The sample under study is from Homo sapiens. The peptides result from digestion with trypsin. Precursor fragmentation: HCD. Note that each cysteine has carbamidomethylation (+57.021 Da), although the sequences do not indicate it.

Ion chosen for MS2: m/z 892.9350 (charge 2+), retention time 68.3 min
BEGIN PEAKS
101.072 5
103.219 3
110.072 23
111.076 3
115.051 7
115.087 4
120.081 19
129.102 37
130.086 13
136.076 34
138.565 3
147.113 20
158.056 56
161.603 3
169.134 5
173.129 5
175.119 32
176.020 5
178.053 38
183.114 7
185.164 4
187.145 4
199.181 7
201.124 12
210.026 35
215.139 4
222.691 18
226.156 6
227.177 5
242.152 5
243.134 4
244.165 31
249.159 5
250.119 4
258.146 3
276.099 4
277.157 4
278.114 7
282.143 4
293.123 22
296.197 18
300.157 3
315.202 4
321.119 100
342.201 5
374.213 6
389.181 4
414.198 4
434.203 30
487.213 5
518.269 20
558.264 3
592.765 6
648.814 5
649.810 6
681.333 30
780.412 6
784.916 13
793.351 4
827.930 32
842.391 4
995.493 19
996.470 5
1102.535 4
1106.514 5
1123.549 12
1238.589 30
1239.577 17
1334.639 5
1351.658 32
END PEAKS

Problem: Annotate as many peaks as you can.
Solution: 175.12 is y1; 374.21 is y3; 518.27 is y5; 681.33 is y6; 995.49 is y9; 1123.55 is y10; 1351.66 is y12; 158.06 is b1; 321.12 is b2; 434.20 is b3; 1106.51 is y10-NH3; 1334.64 is y12-NH3; 293.12 is a2; 199.18 is int. IL-CO; 227.18 is int. IL; 249.16 is int. YI-CO; 277.16 is int. YI; 342.20 is int. ILD; 101.07 is immonium Q; 136.08 is immonium Y

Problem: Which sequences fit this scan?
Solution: [Carbamyl]-NYILDQTNVYGSAQR
Confidence: confident